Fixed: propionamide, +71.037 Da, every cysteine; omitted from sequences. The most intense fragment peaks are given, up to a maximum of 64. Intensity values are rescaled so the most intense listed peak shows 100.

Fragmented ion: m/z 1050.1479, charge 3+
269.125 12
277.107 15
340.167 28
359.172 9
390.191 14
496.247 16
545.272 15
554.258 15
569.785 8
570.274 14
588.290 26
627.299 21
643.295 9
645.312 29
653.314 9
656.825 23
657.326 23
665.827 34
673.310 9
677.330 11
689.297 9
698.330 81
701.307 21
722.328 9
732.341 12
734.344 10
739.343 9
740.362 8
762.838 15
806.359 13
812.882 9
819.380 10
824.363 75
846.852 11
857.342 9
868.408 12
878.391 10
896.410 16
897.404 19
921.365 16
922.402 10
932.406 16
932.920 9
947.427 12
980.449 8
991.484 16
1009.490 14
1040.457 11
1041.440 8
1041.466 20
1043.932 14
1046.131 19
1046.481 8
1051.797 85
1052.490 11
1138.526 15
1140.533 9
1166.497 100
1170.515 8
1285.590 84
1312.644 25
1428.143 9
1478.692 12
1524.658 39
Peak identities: 269.125 [internal PGGG] | 277.107 [y2] | 359.172 [internal PGGF] | 390.191 [y3] | 545.272 [b5-H2O] | 570.274 [y5-H2O] | 588.290 [y5] | 627.299 [y6-H2O] | 645.312 [y6] | 677.330 [b7] | 732.341 [y7] | 806.359 [b8-H2O] | 819.380 [y8] | 824.363 [b8] | 947.427 [y10] | 1166.497 [b12] | 1170.515 [y13-H2O] | 1285.590 [y14] | 1524.658 [b16]
Best match: LYQSAGGM(ox)PGGMPGGFPGGGAPPSGGASSGPTIEE
Certainty: probable
PTMs: oxidation on M8
Formula: C134H202N36O48S2
Precursor mass error: +9.7 ppm
Taxon: Homo sapiens
Peptide ends: one end was not made by the enzyme

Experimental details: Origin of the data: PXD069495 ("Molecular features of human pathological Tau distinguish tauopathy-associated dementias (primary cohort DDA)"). This one is from Homo sapiens. Sample details: material: cerebral cortex; clinical group: Alzheimer disease; extract: sarkosyl-insoluble fraction. Protease: trypsin. Run on timsTOF Pro.